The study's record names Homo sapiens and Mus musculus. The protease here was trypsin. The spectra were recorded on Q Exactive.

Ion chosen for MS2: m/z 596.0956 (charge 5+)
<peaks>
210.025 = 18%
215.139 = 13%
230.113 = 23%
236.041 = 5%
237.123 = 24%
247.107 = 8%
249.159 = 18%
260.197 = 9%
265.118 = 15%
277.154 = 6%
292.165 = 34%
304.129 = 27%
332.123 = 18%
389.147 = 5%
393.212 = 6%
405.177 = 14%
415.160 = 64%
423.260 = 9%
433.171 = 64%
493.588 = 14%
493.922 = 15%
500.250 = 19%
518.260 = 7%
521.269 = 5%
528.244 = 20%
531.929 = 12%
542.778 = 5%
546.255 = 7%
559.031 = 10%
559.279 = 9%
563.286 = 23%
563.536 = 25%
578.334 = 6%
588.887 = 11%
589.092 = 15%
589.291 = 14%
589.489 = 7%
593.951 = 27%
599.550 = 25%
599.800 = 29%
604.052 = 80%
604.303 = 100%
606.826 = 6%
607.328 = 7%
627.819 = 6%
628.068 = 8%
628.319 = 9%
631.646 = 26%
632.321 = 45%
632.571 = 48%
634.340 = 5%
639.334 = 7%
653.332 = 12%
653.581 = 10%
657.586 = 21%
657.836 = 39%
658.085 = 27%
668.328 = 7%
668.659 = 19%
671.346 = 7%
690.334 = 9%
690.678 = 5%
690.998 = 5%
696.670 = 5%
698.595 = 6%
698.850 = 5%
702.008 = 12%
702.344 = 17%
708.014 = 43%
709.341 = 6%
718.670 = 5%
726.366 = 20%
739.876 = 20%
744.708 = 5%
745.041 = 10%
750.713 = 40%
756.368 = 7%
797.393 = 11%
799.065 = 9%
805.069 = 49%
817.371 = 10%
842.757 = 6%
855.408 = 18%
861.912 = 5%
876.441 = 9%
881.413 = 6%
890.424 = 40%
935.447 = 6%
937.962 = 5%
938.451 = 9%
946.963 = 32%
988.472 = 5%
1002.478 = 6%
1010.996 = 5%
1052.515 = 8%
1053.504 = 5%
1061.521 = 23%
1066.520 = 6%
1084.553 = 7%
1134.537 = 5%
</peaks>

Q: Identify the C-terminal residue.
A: Lysine (K).

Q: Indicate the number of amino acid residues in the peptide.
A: Peptide length = 25 residues.

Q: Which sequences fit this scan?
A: EGYTIYKTQLGEDHEKTKESSEYLK, 99%

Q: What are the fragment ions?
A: y(2) (260.197), b(3)-H2O (332.123), int. YKT (393.212), y(3) (423.260), b(4)-H2O (433.171), y(12)+++ (493.588), y(12)+++ M+1 (493.922), int. YKTQ (521.269), y(13)+++ (531.929), b(9)++ (542.778), b(5)-H2O (546.255), y(15)+++ (593.951), y(10)++ (606.826), y(10)++ M+1 (607.328), b(11)++ (627.819), b(16)+++ (631.646), y(5) (639.334), y(11)++ (671.346), b(18)+++ (708.014), y(6)-NH3 (709.341), y(6) (726.366), y(12)++ (739.876), y(19)+++ (750.713), y(13)++ (797.393), y(20)+++ (805.069), y(21)+++ (842.757), y(14)++ (861.912), y(22)+++ (876.441), y(15)-H2O++ (881.413), y(15)++ (890.424), b(16)-H2O++ (937.962), b(8)-H2O (938.451), b(16)++ (946.963), b(17)-H2O++ (988.472), y(17)-NH3++ (1002.478), y(17)++ (1010.996), b(18)-H2O++ (1052.515), b(18)++ (1061.521), b(9)-H2O (1066.520), y(9) (1084.553)